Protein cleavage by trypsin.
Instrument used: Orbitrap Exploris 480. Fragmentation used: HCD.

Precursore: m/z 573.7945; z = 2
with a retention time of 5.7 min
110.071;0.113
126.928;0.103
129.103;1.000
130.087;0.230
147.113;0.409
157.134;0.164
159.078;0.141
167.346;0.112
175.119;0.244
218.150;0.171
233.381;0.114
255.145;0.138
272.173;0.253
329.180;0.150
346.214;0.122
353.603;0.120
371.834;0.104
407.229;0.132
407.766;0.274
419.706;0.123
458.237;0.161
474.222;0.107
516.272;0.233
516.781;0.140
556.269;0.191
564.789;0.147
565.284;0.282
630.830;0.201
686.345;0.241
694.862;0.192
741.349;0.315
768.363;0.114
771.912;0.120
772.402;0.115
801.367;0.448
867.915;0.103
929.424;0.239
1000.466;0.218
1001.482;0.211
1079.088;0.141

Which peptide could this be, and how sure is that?
1. DALRETDQAK (99%)

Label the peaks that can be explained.
129.103 is y1-18; 130.087 is y1-17; 147.113 is y1; 159.078 is a2; 218.150 is y2; 329.180 is y3-17; 346.214 is y3; 516.272 is y9^2; 564.789 is p-18^2; 565.284 is p-17^2; 686.345 is b6; 801.367 is b7; 929.424 is b8; 1000.466 is b9

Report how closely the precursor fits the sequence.
Against the calculated m/z of 573.7911, the error is +5.9 ppm.